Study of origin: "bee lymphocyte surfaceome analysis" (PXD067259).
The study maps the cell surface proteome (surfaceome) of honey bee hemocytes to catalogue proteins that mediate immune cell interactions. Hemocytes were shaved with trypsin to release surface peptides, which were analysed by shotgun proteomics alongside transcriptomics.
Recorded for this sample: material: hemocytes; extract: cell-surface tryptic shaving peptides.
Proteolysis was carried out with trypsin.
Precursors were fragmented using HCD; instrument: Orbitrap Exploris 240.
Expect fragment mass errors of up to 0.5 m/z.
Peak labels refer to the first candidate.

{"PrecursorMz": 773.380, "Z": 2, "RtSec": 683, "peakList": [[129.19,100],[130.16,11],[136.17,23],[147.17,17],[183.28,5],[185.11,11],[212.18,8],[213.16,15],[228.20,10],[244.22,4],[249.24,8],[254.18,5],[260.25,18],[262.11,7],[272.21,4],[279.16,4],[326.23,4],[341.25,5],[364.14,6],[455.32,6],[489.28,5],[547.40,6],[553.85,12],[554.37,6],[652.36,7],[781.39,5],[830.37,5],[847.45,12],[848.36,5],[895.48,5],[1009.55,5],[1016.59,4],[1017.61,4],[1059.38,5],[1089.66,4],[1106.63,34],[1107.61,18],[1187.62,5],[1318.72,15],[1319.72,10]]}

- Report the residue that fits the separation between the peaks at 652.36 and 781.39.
  For a gap of 129.03, the match is glutamate (E), with residue mass 129.04.

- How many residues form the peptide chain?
  Residue count: 13.

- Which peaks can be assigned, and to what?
  147.17 = y1 +K, 260.25 = y2 +I, 489.28 = y4 +ND, 652.36 = y5 +Y, 781.39 = y6 +E, 895.48 = y7 +N, 1009.55 = y8 +N, 1106.63 = y9 +P, 553.85 = y9^2, 1318.72 = y11 +PD, 228.20 = b2 +VK, 326.23 = b6^2, 129.19 = y1-18, 1089.66 = y9-17, 136.17 = Imm-Y, 1107.61 = y9 iso1, 1319.72 = y11 iso1

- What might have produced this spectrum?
  1) VKPDPNNEYNDIK	confident, 99%

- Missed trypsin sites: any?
  No, none.

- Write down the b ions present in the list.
  b2 and b6.